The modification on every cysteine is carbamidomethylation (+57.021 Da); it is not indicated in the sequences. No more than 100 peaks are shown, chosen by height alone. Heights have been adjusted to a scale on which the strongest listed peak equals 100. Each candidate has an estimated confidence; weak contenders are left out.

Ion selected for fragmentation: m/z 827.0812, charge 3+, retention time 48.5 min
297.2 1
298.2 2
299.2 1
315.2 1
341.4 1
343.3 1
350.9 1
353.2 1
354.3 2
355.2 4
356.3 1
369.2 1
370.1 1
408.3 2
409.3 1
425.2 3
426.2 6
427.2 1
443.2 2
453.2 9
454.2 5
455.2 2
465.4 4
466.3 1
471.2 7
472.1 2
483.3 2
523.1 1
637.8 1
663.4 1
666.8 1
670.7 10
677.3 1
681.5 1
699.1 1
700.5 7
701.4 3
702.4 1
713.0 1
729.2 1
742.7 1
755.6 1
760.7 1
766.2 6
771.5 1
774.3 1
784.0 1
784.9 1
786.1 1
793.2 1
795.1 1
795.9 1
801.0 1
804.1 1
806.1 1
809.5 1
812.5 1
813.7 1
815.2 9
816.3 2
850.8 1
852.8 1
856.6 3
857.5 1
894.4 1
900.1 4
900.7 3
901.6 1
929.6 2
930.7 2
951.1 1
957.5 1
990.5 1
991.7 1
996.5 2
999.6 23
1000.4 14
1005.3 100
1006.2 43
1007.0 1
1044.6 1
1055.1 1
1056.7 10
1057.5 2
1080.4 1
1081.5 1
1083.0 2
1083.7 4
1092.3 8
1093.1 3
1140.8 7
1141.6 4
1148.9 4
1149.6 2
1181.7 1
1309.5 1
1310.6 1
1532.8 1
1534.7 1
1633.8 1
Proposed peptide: QADGVPLSGSGSYSEDTKPSVLER (90%)
Modifications: none
Elemental formula: C104H167N29O41
Precursor error: +13.8 ppm
Bond coverage: 8 of 23
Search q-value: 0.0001
Residues the ladder does not order: Q1-A2, G4-V5, P6-L7, G9-S12, Y13-D16, T17-K18, P19-R24
Peak assignments:
y6+	700.5
y8++	465.4
y16++	856.6
y17++	900.1
y19++	1005.3
y19+++	670.7
y21++	1083.0
y22++	1140.8
b5+	471.2
b12+	1056.7
b4-NH3+	355.2
b5-H2O+	453.2
a5+	443.2
b4-NH3+ iso1	356.3
b5+ iso1	472.1
y6+ iso1	701.4
b12+ iso1	1057.5

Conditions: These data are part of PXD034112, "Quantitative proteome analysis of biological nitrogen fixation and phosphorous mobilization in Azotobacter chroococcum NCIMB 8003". Proteins were proteolysed with trypsin. These are CID spectra acquired on Orbitrap Fusion. Fragment tolerance: 0.5 m/z.